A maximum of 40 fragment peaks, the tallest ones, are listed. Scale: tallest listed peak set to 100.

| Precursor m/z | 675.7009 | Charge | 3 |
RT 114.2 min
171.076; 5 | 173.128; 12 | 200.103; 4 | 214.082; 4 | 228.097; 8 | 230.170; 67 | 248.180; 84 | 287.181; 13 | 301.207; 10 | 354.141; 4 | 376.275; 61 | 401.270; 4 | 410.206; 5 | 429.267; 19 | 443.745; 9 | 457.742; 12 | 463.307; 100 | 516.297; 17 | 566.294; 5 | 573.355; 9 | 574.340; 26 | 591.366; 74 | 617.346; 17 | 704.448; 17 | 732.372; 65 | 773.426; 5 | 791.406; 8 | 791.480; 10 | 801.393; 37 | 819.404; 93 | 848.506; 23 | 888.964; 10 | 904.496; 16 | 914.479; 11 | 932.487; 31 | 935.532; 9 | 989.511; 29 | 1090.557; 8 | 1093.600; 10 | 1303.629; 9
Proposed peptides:
1. (+229.16)-AQSTDSLGTSGSLQSK(+229.16) [near certain, 99%]
Modified residues: a TMT 6/10/11-plex tag on the N-terminus and a TMT 6/10/11-plex tag on K16
Molecular formula: C78[13C]8H147N21[15N]2O32
Calculated monoisotopic mass: 2024.0792 Da
Intensity explained: 82%
Cleavages seen: 15 of 15
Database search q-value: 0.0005
Protein match: Rab GTPase-binding effector protein 1 (RABEP1, Q15276)
Residues: 405-420
Taxon: Homo sapiens
Neutral mass: 2024.081 Da
Stretches of unproven order: none
Peaks accounted for:
230.170 → intact tag
287.181 → y3-H2O++
301.207 → b1+
376.275 → y1+
401.270 → a2+
429.267 → b2+
463.307 → y2+
516.297 → b3+
573.355 → y3-H2O+
574.340 → y3-NH3+
591.366 → y3+
617.346 → b4+
704.448 → y4+
732.372 → b5+
791.406 → a6+
791.480 → y5+
801.393 → b6-H2O+
819.404 → b6+
848.506 → y6+
904.496 → a7+
914.479 → b7-H2O+
932.487 → b7+
935.532 → y7+
989.511 → b8+
1090.557 → b9+
1093.600 → y9+
1303.629 → b12-H2O+

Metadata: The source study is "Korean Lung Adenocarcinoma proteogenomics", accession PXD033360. Sample origin: Homo sapiens. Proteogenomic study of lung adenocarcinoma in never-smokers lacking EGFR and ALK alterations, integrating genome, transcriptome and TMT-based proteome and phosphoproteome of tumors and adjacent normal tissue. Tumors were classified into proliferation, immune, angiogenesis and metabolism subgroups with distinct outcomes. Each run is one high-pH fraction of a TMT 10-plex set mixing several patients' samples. Sample conditions: material: lung tissue; clinical group: never-smoker lung adenocarcinoma without EGFR or ALK alteration; extract: tryptic peptides, high-pH reversed-phase fraction, global proteome; fraction: 12. Peptides were generated by digestion with trypsin. How were the spectra acquired? On Q Exactive, using HCD.